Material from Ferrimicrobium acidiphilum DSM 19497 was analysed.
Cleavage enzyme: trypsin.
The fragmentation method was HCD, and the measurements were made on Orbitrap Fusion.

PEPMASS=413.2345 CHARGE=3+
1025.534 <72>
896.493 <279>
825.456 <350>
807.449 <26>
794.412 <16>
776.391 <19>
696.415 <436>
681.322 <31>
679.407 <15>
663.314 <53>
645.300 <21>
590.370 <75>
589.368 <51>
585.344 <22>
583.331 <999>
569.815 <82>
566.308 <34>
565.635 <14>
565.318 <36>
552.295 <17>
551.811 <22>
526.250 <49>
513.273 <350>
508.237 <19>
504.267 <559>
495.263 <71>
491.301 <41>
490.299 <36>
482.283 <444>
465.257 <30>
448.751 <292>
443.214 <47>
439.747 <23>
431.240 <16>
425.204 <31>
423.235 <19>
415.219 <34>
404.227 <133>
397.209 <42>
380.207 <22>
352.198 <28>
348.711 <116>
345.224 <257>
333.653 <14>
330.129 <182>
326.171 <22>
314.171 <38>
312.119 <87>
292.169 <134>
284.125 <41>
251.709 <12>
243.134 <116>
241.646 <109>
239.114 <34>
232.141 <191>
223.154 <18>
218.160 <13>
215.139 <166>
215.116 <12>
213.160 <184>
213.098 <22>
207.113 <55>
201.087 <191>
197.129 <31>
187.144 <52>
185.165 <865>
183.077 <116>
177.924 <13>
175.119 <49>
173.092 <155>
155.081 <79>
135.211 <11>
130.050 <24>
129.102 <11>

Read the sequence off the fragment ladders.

The precursor's neutral mass is 1236.682 Da, given m/z 413.2345 and charge 3+.

y ions read from the C-terminal end; the starting point is water plus a proton (19.018):
y1 175.119: +156.101 = R
y2 232.141: +57.022 = G
y3 345.224: +113.083 = L/I
y4 482.283: +137.059 = H
y5 583.331: +101.048 = T
y6 696.415: +113.084 = L/I
y7 825.456: +129.041 = E
y8 896.493: +71.037 = A
y9 1025.534: +129.041 = E
Final y -> MH+: 212.15 = perhaps L/I + V (order unknown)

So far the sequence reads {212.15}EAELTHLGR, with masses in place of the unread parts. L = Leu or Ile.

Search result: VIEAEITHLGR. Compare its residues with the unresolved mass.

The gap of 212.15 is VI, calculated 212.152.
Calculated mass 1236.683 Da; observed 1236.682 Da.

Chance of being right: 99%
Interpreted peaks: 175.119 -> y1, 232.141 -> y2, 345.224 -> y3, 482.283 -> y4, 241.646 -> y4²⁺, 583.331 -> y5, 292.169 -> y5²⁺, 696.415 -> y6, 348.711 -> y6²⁺, 825.456 -> y7, 896.493 -> y8, 448.751 -> y8²⁺, 1025.534 -> y9, 513.273 -> y9²⁺, 569.815 -> y10²⁺, 213.160 -> b2, 215.116 -> y2-NH3, 465.257 -> y4-NH3, 565.318 -> y5-H2O, 566.308 -> y5-NH3, 807.449 -> y7-H2O, 404.227 -> y7-H2O²⁺, 439.747 -> y8-H2O²⁺, 504.267 -> y9-H2O²⁺, 185.165 -> a2, 173.092 -> int EA-CO, 183.077 -> int EA-H2O, 187.144 -> int IT-CO, 197.129 -> int IT-H2O, 201.087 -> int EA, 215.139 -> int IT, 239.114 -> int TH, 243.134 -> int IE, 312.119 -> int EAE-H2O, 314.171 -> int IEA, 330.129 -> int EAE, 352.198 -> int ITH, 415.219 -> int AEIT, 443.214 -> int IEAE